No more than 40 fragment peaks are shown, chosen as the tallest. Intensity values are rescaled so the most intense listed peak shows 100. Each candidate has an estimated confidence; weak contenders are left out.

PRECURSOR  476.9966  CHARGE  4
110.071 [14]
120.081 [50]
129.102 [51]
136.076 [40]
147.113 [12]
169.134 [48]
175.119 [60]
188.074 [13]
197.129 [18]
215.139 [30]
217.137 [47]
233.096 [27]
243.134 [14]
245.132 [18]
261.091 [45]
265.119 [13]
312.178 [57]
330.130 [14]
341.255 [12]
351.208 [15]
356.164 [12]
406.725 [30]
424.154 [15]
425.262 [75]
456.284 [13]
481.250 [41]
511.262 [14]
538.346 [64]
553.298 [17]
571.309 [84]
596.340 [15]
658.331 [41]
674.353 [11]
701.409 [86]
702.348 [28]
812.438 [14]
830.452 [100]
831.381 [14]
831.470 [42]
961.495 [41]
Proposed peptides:
1. KIVDDMELMEYLIHR | very high
Formula: C84H137N21O25S2
Theoretical neutral mass: 1903.9536 Da
Mass error: +1.9 ppm
Bonds covered: 11 of 14
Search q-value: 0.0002
Measured neutral mass: 1903.957 Da
Specificity: one end was not made by the enzyme
Explained peaks:
175.119  y1 +R
312.178  y2 +H
425.262  y3 +I
538.346  y4 +L
701.409  y5 +Y
351.208  y5(2+)
830.452  y6 +E
961.495  y7 +M
481.250  y7(2+)
341.255  b3 +KIV
456.284  b4 +D
571.309  b5 +D
702.348  b6 +M
812.438  y6-H2O
406.725  y6-H2O(2+)
553.298  b5-H2O
674.353  a6
215.139  EL-CO internal
217.137  LM-CO internal
233.096  ME-CO internal
243.134  EL internal
245.132  LM internal
261.091  ME internal
330.130  VDD internal
424.154  MEY internal
110.071  imm. H
136.076  imm. Y

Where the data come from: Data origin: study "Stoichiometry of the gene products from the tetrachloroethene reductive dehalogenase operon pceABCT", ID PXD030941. Derived from Dehalobacter restrictus. Proteins were cut into peptides with trypsin. Recorded with HCD fragmentation (instrument: Orbitrap Exploris 480).